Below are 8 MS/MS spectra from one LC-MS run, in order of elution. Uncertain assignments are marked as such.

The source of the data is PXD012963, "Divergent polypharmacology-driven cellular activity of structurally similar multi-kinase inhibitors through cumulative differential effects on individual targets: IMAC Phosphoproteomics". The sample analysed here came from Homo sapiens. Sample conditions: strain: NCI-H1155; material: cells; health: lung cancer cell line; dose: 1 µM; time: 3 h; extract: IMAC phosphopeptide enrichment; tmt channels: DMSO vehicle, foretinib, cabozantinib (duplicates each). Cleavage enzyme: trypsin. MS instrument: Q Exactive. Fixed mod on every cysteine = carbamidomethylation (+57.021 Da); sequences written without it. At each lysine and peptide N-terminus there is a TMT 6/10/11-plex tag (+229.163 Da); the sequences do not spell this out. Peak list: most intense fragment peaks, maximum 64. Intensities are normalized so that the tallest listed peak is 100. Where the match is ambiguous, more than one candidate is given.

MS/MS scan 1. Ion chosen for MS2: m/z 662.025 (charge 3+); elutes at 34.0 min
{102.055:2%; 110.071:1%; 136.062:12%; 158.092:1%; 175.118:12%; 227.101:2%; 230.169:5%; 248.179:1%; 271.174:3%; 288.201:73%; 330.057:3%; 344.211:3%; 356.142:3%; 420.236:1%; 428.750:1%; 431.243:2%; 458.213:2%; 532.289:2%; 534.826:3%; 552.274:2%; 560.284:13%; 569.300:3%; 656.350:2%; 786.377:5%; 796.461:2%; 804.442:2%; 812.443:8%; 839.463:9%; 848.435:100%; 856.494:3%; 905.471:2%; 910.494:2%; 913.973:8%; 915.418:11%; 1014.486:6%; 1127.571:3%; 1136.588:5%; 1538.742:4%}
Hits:
1. NSEPEEVIPSRLDIR at M+1 | 99%
Peak labels:
102.06	Imm-E
158.09	y1-NH3
175.12	y1
227.10	int EP
230.17	intact tag
271.17	y2-NH3
288.20	y2
344.21	b1
356.14	int EPE
420.24	y7-NH3(2+)
428.75	y7(2+)
431.24	b2
532.29	a3
534.83	y9(2+)
560.28	b3
569.30	int PSRLD
786.38	b5
839.46	y7-NH3
848.44	b13(2+)
856.49	y7
915.42	b6
1014.49	b7
1127.57	b8

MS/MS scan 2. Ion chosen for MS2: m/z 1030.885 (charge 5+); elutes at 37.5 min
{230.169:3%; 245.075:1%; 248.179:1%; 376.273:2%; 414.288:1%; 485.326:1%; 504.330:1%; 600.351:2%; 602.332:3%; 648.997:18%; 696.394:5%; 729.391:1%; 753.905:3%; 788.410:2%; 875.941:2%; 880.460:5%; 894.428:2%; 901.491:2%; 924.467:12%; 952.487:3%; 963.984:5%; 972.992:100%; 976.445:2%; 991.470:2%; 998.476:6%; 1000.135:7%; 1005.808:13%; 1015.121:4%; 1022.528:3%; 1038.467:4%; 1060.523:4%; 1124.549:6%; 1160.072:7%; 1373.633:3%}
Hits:
1. AVSDWIDEQEKGSSEQAES[Phospho]DNM[Oxidation]DVPPEDDSKEGAGEQK at M+1 | 85%
2. AVSDWIDEQEKGSSEQAES[Phospho]DN[Deamidated]M[Oxidation]DVPPEDDSKEGAGEQK | 5%
Peak labels (first sequence):
230.17	intact tag
245.08	int DE
376.27	y1
504.33	y2
602.33	b4
649.00	y14(3+)
696.39	y9(2+)
753.91	y10(2+)
788.41	b5
875.94	y12(2+)
880.46	b11(2+)
901.49	b6
924.47	y13(2+)
952.49	b13(2+)
963.98	y14-H2O(2+)
972.99	y14(2+)
1022.53	y15(2+)
1060.52	b15(2+)
1124.55	b16(2+)
1160.07	b17(2+)
1373.63	b21-H3PO4(2+)

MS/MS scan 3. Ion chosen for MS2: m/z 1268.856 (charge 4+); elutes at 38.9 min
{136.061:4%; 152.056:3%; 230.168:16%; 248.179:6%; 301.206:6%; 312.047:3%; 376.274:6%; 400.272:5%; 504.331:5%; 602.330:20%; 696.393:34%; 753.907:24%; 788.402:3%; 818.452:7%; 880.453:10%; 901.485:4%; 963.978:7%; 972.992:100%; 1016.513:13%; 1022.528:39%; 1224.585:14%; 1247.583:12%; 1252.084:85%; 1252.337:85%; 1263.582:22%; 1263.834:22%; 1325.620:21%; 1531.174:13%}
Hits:
1. AVSDWIDEQEKGSSEQAESDNM[Oxidation]DVPPEDDSKEGAGEQK at M+3 | 70%
2. AVSDWIDEQEKGSSEQAESDN[Deamidated]M[Oxidation]DVPPEDDSKEGAGEQK at M+2 | 20%
Peak labels (first sequence):
230.17	intact tag
301.21	b1
376.27	y1
400.27	b2
504.33	y2
602.33	b4
696.39	y9(2+)
753.91	y10(2+)
788.40	b5
818.45	y6
880.45	b11(2+)
901.49	b6
963.98	y14-H2O(2+)
972.99	y14(2+)
1016.51	b7
1022.53	y15(2+)
1224.59	b18(2+)
1263.58	parent-H2O(4+)
1263.83	parent-NH3(4+)
1325.62	b20(2+)
1531.17	y24-H2O(2+)

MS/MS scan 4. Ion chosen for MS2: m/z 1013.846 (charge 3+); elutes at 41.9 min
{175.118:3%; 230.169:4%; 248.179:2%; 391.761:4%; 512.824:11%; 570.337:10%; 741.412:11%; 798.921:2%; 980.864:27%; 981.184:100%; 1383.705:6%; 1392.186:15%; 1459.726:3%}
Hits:
1. KETES[Phospho]EAEDNLDDLEKHLR at M+1 | 60%
2. KET[Phospho]ESEAEDNLDDLEKHLR at M+1 | 30%
Peak labels (first sequence):
175.12	y1
230.17	intact tag
391.76	y4(2+)
512.82	y6(2+)
570.34	y7(2+)
741.41	y10(2+)
798.92	y11(2+)
1383.71	b18-H3PO4(2+)
1459.73	b9-H3PO4

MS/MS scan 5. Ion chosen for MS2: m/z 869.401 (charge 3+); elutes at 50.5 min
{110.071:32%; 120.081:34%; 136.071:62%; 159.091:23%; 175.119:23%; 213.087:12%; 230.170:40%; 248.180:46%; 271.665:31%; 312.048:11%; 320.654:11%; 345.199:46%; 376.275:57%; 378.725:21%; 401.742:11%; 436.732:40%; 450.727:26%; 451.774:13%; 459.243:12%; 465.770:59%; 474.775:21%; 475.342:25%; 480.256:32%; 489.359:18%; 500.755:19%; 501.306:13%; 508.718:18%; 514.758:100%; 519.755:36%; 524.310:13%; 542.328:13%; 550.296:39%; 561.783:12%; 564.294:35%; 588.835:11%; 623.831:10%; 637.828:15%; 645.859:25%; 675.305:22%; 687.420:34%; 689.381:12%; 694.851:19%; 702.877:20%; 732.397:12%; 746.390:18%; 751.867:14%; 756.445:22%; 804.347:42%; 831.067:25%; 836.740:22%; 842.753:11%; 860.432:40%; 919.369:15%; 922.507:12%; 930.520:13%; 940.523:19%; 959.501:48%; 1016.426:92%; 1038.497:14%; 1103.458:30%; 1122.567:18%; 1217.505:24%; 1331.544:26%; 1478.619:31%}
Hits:
1. RSS[Phospho]FLQVFNNSPDESSYYR at M+1 | 65%
2. RS[Phospho]SFLQVFNNSPDESSYYR at M+1 | 30%
Peak labels (first sequence):
120.08	Imm-F
175.12	y1
213.09	int PD
230.17	intact tag
271.67	b3-H3PO4(2+)
320.65	b3(2+)
345.20	b4-H3PO4(2+)
401.74	b5-H3PO4(2+)
450.73	b5(2+)
465.77	b6-H3PO4(2+)
508.72	y8(2+)
514.76	b6(2+)
542.33	b3-H3PO4
564.29	b7(2+)
588.84	b8-H3PO4(2+)
637.83	b8(2+)
645.86	b9-H3PO4(2+)
675.31	y5
689.38	b4-H3PO4
694.85	b9(2+)
702.88	b10-H3PO4(2+)
746.39	b11-H3PO4(2+)
751.87	b10(2+)
804.35	y6
919.37	y7
930.52	b6-H3PO4
1016.43	y8
1103.46	y9
1217.51	y10
1331.54	y11
1478.62	y12

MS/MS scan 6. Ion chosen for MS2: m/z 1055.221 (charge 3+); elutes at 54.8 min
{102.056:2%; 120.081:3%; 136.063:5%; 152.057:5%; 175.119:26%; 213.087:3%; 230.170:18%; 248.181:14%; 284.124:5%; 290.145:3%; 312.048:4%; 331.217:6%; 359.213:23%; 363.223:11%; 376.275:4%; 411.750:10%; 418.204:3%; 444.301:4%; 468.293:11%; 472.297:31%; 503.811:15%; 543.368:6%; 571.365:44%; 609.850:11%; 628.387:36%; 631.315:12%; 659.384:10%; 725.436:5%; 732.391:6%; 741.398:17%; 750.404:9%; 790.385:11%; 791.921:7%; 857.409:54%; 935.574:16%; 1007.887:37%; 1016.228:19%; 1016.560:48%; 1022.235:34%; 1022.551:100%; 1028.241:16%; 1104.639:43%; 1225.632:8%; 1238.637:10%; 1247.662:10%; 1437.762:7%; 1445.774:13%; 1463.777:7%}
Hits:
1. ELVGPPLAETVFTPKTS[Phospho]PENVQDR at M+1 | 90%
2. ELVGPPLAETVFTPKT[Phospho]SPENVQDR at M+1 | 5%
Peak labels (first sequence):
102.06	Imm-E
120.08	Imm-F
175.12	y1
230.17	intact tag
290.15	y2
331.22	a1
359.21	b1
418.20	y3
444.30	a2
472.30	b2
543.37	a3
571.37	b3
628.39	b4
631.32	y5
725.44	b5
741.40	y11-H3PO4(2+)
790.39	y11(2+)
791.92	y12-H3PO4(2+)
857.41	y7
935.57	b7
1022.24	parent-H3PO4(3+)
1104.64	b17-H3PO4(2+)
1247.66	y21-H3PO4(2+)
1445.77	b23-H3PO4(2+)

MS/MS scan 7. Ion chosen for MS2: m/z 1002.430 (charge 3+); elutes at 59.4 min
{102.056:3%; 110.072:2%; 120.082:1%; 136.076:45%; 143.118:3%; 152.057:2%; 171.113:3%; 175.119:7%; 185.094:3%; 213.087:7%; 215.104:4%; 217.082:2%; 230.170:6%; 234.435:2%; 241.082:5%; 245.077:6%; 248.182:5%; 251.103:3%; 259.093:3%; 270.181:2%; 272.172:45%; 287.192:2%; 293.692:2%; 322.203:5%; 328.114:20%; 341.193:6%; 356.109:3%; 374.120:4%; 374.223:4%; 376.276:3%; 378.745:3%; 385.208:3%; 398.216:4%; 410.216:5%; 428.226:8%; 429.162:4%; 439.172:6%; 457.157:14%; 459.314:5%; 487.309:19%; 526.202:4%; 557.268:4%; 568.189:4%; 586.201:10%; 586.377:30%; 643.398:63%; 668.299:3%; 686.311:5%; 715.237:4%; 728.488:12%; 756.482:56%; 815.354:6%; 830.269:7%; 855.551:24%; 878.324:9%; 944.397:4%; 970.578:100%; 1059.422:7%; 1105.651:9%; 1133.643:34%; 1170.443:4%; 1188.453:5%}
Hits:
1. GSLVGLVDYPDDEEEDEEEESS[Phospho]PR at M+1 | 99%
Peak labels:
102.06	Imm-E
136.08	Imm-Y
143.12	int GL-CO
171.11	int GL
175.12	y1
185.09	int PD-CO
213.09	int PD
215.10	int VD
217.08	int ES
230.17	intact tag
241.08	int EE-H2O
245.08	int DE
259.09	int EE
270.18	int LVG
272.17	y2
287.19	b1
328.11	int PDD
341.19	y3-H3PO4
356.11	int DEE-H2O
374.12	int DEE
374.22	b2
385.21	int GLVD
428.23	y4-H3PO4
439.17	y3
457.16	int PDDE
459.31	a3
487.31	b3
526.20	y4
557.27	y5-H3PO4
586.20	int PDDEE
586.38	b4
643.40	b5
686.31	y6-H3PO4
728.49	a6
756.48	b6
815.35	y7-H3PO4
855.55	b7
944.40	y8-H3PO4
970.58	b8
1059.42	y9-H3PO4
1105.65	a9
1133.64	b9

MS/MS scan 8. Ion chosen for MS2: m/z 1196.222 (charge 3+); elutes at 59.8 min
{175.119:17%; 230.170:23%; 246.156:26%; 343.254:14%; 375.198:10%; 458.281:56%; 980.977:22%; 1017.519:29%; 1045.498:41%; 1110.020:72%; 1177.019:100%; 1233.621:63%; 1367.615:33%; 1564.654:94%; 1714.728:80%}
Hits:
1. LDGMGCLEFDEERAQQEDALAQQAFEEAR at M+1 | 90%
Peak labels:
175.12	y1
230.17	intact tag
246.16	y2
343.25	b1
375.20	y3
458.28	b2
980.98	y17(2+)
1045.50	y18(2+)
1110.02	y19(2+)
1177.02	b18(2+)
1233.62	y11
1367.62	b10